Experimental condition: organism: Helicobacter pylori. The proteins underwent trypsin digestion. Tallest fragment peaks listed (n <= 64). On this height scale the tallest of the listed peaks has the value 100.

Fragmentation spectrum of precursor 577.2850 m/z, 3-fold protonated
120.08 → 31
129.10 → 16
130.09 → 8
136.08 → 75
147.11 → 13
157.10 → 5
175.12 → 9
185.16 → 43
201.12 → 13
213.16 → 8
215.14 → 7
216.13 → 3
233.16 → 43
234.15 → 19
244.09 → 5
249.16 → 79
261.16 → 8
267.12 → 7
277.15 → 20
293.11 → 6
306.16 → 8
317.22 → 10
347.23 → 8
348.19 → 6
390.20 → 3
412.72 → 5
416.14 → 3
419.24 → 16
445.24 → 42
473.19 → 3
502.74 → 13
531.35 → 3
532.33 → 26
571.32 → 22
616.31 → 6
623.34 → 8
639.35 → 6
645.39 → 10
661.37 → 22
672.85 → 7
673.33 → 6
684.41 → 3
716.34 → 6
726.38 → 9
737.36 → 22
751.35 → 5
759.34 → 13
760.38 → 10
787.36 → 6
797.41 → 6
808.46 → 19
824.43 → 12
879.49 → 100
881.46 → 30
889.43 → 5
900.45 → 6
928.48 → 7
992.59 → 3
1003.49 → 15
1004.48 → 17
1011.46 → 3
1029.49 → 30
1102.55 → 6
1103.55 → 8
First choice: VLGNNEVDEHFELSK (very high, 99%)
Formula: C75H116N20O27; Calculated monoisotopic mass: 1728.8319 Da; Mass error: +0.7 ppm; Matched intensity: 23%; Bonds covered: 8 of 14; Protein: Alkyl hydroperoxide reductase C (ahpC, P21762); Protein positions: 15-29; Species: Helicobacter pylori; Cleavage: one end was not made by the enzyme; Residues whose order the peaks leave open: V1-L2, G3-E6, E9-H10, F11-E12
Fragment ions: 120.08 = imm F | 129.10 = y1-18 | 130.09 = y1-17 | 147.11 = y1 | 185.16 = a2 | 213.16 = b2 | 216.13 = y2-18 | 234.15 = y2 | 347.23 = y3 | 390.20 = int FEL | 473.19 = int EVDE | 502.74 = y8(2+) | 623.34 = y5 | 726.38 = b7 | 759.34 = y13(2+) | 889.43 = y7 | 1004.48 = y8 | 1103.55 = y9